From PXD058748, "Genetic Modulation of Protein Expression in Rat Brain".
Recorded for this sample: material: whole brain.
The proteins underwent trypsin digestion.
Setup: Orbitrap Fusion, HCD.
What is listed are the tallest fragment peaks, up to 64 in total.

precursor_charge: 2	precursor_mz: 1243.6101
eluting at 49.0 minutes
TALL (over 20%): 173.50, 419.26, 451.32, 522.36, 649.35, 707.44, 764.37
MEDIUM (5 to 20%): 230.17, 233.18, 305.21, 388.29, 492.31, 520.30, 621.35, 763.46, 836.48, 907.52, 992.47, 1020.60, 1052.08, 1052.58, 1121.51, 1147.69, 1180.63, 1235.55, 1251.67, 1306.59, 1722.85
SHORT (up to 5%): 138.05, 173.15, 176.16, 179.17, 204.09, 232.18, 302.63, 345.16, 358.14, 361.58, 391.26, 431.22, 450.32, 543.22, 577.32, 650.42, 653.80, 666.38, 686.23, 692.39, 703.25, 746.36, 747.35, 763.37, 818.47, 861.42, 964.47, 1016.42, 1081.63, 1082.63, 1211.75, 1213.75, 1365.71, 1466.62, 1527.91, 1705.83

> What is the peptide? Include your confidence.
1. (tmtpro)-NTEDPMENAC(cam)LAEGQAK(tmtpro) (very strong, 99%)

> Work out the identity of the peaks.
764.37: b4
451.32: y1
707.44: y4
522.36: y2
419.26: b1
649.35: b3
305.21: whole tag
836.48: y5
907.52: y6
1121.51: b7
520.30: b2
1722.85: y13
1180.63: y8
992.47: b6
1251.67: y9
1306.59: b9
1020.60: y7
621.35: a3
1235.55: b8
492.31: a2
746.36: b4-H2O
964.47: a6
391.26: a1
543.22: int. PMENA
650.42: y3
747.35: b4-NH3
358.14: int. PME
1466.62: b10
818.47: y5-H2O
1365.71: y10
345.16: int. AC(cam)L
1705.83: y13-NH3
703.25: int. PMENAC(cam)
861.42: b5

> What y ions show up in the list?
y1, y2, y3, y4, y5, y6, y7, y8, y9, y10 and y13.